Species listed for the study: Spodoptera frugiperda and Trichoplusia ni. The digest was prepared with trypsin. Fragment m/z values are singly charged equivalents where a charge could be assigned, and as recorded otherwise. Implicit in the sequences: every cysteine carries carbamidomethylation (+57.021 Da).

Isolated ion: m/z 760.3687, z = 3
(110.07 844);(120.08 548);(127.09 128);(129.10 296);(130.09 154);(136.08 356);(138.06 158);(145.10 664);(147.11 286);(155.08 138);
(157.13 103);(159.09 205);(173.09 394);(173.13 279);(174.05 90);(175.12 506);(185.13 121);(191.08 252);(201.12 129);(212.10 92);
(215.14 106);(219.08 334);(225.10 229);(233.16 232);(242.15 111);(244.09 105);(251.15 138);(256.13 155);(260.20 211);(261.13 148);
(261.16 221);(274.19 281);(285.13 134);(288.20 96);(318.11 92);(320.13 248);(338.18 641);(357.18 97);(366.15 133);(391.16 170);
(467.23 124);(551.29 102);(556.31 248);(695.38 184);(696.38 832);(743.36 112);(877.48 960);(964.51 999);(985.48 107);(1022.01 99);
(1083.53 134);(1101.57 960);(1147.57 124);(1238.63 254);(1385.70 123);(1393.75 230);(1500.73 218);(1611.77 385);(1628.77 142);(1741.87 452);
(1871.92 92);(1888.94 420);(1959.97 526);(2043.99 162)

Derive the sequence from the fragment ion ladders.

Precursor m/z 760.3687 at 3+ works out to 2278.084 Da neutral mass.

y ions, from the C-terminus, starting at water plus a proton (19.018):
y1 175.12: +156.10 = R
y2 338.18: +163.06 = Y
y3 467.23: +129.05 = E
y ion 877.48: +410.25 = residues not identified by this step
y ion 964.51: +87.03 = S
y ion 1101.57: +137.06 = H
y ion 1238.63: +137.06 = H
y ion 1385.70: +147.07 = F
y ion 1500.73: +115.03 = D
y ion 1628.77: +128.04 = Q
y ion 1741.87: +113.10 = L/I
y ion 1888.94: +147.07 = F
y ion 1959.97: +71.03 = A
Last y -> MH+ (whole peptide): 319.12 = residues not identified by this step

From the N-terminus, the b series, with one proton (1.007) as its origin:
b2 173.09: +172.08 = tentatively A + T, order unknown
b3 320.13: +147.04 = M(+15.99)
b4 391.16: +71.03 = A

From these steps alone: (172.08 Da)M[Oxidation]AFLQDFHHS(410.25 Da)EYR. I and L are not distinguished.

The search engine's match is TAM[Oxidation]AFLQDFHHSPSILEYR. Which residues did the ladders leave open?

172.08 Da is TA, whose residues add up to 172.085.
410.25 Da is PSIL, whose residues add up to 410.253.
The peptide's calculated mass is 2278.084 Da.

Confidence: almost certain, 99%
Annotated peaks: 110.07: imm H; 120.08: imm F; 136.08: imm Y; 145.10: a2; 155.08: b2-H2O; 173.09: b2; 173.13: int. SI-CO; 175.12: y1; 191.08: int. AM[Oxidation]-CO; 201.12: int. SI; 219.08: int. AM[Oxidation]; 225.10: int. HS; 233.16: int. FL-CO; 242.15: int. LQ; 244.09: int. QD; 256.13: b3-CH4SO; 261.16: int. FL; 285.13: int. FH; 320.13: b3; 338.18: y2; 357.18: int. LQD; 366.15: int. M[Oxidation]AF; 391.16: b4; 467.23: y3; 551.29: y9 2+; 877.48: y7; 964.51: y8; 1101.57: y9; 1238.63: y10; 1385.70: y11; 1500.73: y12; 1611.77: y13-NH3; 1628.77: y13; 1741.87: y14; 1871.92: y15-NH3; 1888.94: y15; 1959.97: y16